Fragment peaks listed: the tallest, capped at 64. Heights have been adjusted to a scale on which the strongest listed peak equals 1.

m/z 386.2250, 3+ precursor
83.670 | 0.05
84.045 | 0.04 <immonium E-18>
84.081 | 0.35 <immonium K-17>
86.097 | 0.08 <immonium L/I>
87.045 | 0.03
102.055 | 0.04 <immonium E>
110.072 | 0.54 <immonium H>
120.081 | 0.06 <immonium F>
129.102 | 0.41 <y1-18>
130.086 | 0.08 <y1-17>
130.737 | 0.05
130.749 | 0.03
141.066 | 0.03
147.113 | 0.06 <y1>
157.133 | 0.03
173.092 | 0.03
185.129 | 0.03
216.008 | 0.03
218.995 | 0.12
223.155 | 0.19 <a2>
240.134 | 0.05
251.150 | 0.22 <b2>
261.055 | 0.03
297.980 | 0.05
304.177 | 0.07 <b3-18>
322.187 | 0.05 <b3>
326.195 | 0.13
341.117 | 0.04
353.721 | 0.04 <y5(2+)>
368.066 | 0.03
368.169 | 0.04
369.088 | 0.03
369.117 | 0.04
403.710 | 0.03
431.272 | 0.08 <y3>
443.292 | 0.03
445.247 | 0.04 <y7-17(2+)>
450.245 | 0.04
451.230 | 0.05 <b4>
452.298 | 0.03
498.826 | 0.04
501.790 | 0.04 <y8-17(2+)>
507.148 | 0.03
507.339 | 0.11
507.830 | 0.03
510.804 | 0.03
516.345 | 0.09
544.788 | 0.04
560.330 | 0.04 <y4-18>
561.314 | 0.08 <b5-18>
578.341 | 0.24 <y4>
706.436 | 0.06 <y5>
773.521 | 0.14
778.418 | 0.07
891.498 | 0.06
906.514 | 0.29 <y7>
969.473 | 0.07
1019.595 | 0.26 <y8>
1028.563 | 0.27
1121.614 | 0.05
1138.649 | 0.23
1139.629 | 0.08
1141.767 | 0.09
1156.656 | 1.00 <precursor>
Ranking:
1. HLAEKFRQK: 0.99
Mods: none | Chemical formula: C52H85N17O13 | Calculated mass: 1155.6513 Da | Explained intensity: 64% | Bonds covered: 7 of 8 | Stretches of unproven order: R7-Q8

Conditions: Organism(s): Homo sapiens. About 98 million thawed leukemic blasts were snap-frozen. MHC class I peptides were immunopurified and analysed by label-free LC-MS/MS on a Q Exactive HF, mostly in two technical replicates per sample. Recorded for this sample: material: leukemic blasts; clinical group: acute myeloid leukemia; extract: MHC class I peptides. Protease: none. Note that the instrument was Q Exactive HF.